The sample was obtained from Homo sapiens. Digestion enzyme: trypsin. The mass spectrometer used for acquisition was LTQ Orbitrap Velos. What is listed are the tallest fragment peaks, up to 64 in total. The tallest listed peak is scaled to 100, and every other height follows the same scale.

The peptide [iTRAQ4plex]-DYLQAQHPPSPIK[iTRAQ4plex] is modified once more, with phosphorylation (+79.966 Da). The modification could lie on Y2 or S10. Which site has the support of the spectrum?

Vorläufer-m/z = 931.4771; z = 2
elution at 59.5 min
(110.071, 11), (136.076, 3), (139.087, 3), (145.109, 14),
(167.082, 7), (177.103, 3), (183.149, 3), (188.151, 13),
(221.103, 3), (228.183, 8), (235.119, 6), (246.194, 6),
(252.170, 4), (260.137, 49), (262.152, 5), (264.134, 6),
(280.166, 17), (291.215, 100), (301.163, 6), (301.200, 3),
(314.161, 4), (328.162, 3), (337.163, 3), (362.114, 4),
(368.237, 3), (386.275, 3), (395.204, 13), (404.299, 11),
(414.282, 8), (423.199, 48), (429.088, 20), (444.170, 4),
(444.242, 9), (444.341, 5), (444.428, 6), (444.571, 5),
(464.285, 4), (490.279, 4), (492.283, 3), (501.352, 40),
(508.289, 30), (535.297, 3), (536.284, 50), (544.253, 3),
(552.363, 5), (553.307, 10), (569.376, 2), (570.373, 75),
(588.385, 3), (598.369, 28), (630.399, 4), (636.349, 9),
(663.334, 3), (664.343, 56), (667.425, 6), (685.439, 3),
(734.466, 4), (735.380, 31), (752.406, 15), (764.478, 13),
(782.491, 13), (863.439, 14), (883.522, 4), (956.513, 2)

The site that agrees with b2 at 423.199, b3 at 536.284 and b4 at 664.343 is S10 and not Y2. The site of modification is S10; the peptide is [iTRAQ4plex]-DYLQAQHPPS[Phospho]PIK[iTRAQ4plex].

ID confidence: secure, 99%
Fragment matches: 291.215 = y1 | 570.373 = y4-98 | 664.343 = b4 | 536.284 = b3 | 260.137 = b1 | 423.199 = b2 | 501.352 = y3 | 735.380 = b5 | 508.289 = a3 | 145.109 = tag ion | 863.439 = b6 | 395.204 = a2 | 764.478 = y6-98 | 404.299 = y2 | 110.071 = immonium H | 636.349 = a4 | 667.425 = y5-98 | 235.119 = HP internal | 362.114 = PPS[Phospho] internal | 328.162 = QAQ internal | 136.076 = immonium Y | 337.163 = AQH internal